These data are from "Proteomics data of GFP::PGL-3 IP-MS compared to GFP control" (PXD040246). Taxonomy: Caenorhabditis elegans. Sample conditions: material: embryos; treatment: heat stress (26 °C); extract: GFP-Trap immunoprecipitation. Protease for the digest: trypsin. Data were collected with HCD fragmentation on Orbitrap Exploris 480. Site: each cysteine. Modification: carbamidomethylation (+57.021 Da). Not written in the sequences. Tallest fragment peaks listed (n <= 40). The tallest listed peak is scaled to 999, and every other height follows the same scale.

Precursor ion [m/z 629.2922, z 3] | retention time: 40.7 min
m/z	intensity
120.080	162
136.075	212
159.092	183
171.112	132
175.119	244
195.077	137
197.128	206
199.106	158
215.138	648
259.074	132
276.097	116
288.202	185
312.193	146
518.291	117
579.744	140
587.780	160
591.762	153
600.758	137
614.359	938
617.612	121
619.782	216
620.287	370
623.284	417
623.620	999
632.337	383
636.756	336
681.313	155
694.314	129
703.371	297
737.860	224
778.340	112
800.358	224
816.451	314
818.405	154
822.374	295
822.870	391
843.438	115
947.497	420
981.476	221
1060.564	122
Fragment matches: [(175.119, "y1"), (614.359, "y5"), (843.438, "y7"), (694.314, "y11^2"), (822.374, "y14^2"), (778.340, "y13-NH3^2"), (215.138, "a2"), (623.284, "p-H2O^3"), (623.620, "p-NH3^3"), (312.193, "internal-PIT"), (136.075, "Imm-Y"), (822.870, "y14^2 isotope")]
Matches: {"EIANAYTELNDPITQR plus a calcium ion in place of two protons (+37.947 Da), site not determined": "possible"}